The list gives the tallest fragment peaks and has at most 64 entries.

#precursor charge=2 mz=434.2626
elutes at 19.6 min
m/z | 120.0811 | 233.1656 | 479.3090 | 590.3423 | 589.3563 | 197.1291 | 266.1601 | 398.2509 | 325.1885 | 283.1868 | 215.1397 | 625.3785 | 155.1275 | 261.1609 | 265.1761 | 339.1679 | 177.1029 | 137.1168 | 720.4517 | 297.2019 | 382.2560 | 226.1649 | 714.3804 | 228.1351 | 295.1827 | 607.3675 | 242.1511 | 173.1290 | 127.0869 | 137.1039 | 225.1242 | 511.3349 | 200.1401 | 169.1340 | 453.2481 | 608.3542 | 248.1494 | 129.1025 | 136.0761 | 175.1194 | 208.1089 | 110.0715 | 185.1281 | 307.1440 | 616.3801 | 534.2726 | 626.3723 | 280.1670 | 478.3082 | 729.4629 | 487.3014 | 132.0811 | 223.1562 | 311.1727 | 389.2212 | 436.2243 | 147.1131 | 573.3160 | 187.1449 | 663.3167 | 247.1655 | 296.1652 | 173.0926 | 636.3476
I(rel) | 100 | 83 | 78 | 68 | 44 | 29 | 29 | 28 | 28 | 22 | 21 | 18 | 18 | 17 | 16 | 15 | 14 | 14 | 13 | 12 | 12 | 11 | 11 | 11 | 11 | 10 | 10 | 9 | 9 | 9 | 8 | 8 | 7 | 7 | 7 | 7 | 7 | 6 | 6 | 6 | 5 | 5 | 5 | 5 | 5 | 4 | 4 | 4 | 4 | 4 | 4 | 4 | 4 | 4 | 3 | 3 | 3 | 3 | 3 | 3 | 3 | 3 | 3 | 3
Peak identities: {"F immonium": 120.0811, "y1-H2O": 137.1168, "y1": 155.1275, "internal-PV-CO": 169.1340, "internal-PV": 197.1291, "internal-VQ-CO": 200.1401, "internal-VQ": 228.1351, "a2": 233.1656, "internal-LQ": 242.1511, "b2": 261.1609, "y2-H2O": 265.1761, "y2-NH3": 266.1601, "y2": 283.1868, "internal-QPV": 325.1885, "y3": 382.2560, "b3": 389.2212, "internal-QPVQ": 453.2481, "y4": 479.3090, "y5-NH3": 590.3423, "y5": 607.3675, "y6": 720.4517}
Proposed peptide: FLQPVQK[+8.0142], very high
Modifications: a heavy SILAC label on K7
Elemental formula: C35[13C]6H66N8[15N]2O10
Theoretical neutral mass: 866.5105 Da
Precursor mass error: +0.1 ppm
Intensity explained: 62%
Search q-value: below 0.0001
Organism: Homo sapiens
Residues the ladder does not order: none

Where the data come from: Material from Homo sapiens was analysed. Recorded for this sample: strain: PC-3; material: cells; extract: streptavidin pull-down of APEX-biotinylated proteins; silac mix: light empty-vector APEX control and heavy APEX-G3BP1. The proteins were cleaved with trypsin. Mass spectrometer: Orbitrap Fusion Lumos. Fragmentation method: HCD.